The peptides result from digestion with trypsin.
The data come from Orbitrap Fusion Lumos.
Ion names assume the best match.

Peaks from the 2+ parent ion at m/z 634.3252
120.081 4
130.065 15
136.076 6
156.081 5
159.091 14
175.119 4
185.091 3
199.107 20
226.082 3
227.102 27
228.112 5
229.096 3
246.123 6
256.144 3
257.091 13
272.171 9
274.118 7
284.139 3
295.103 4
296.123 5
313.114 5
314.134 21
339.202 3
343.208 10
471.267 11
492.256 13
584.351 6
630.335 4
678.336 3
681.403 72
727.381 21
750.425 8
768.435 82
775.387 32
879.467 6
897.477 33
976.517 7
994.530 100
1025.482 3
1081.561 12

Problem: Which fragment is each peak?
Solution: y1 at 175.119; y2 at 272.171; y3 at 343.208; y4 at 471.267; y5 at 584.351; y6 at 681.403; y7 at 768.435; y8 at 897.477; y9 at 994.530; y10 at 1081.561; b2 at 274.118; y7-H2O at 750.425; y8-H2O at 879.467; y9-H2O at 976.517; a2 at 246.123; int(SP) at 185.091; int(PE-CO) at 199.107; int(PE) at 227.102; int(SPE-H2O) at 296.123; int(SPE) at 314.134; int(PLQ) at 339.202; imm. W at 159.091

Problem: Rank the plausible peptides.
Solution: WSPESPLQAPR - 99%
Another precursor seems to contribute: ENSYPWPYGR [z=2] - y4 at 492.256; y5 at 678.336; y6 at 775.387; y8 at 1025.482